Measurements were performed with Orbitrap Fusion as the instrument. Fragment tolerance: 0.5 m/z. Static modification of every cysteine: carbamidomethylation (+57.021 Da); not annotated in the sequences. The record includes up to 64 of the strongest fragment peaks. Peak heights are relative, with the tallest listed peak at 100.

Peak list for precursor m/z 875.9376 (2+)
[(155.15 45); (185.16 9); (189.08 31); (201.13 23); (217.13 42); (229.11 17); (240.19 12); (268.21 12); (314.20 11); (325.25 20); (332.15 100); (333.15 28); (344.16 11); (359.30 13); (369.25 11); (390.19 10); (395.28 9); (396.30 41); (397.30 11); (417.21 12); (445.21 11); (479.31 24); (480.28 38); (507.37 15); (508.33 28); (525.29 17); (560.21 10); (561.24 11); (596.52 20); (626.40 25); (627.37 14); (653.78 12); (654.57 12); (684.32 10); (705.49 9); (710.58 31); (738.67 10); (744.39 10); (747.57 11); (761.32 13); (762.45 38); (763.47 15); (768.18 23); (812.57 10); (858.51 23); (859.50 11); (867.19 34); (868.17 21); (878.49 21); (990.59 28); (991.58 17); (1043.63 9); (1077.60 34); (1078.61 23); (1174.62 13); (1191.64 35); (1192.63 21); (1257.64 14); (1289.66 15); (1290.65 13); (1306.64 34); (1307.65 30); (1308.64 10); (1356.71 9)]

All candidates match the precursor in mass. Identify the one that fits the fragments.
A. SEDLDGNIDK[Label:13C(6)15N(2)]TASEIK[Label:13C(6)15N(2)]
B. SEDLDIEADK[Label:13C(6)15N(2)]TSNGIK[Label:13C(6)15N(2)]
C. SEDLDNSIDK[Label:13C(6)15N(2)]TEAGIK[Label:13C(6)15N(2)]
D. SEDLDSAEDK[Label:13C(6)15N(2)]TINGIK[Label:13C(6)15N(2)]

C: SEDLDNSIDK[Label:13C(6)15N(2)]TEAGIK[Label:13C(6)15N(2)]. Matches (b and y ions) = 13 for A, 17 for B, 20 for C and 13 for D.

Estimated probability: 99%
Identified fragments:
155.15  y1
189.08  a2
217.13  b2
268.21  y2
314.20  b3-H2O
325.25  y3
332.15  b3
396.30  y4
397.30  y4 isotope
417.21  a4
445.21  b4
507.37  y5-H2O
508.33  y5-NH3
525.29  y5
560.21  b5
596.52  y11^2
626.40  y6
653.78  y12^2
710.58  y13^2
744.39  b7-NH3 or y7-H2O
761.32  b7
762.45  y7
763.47  y7 isotope
768.18  y14^2
867.19  parent-H2O^2
990.59  y9
991.58  y9 isotope
1077.60  y10
1078.61  y10 isotope
1174.62  y11-NH3
1191.64  y11
1192.63  y11 isotope
1289.66  y12-NH3
1290.65  y12-NH3 isotope
1306.64  y12
1307.65  y12 isotope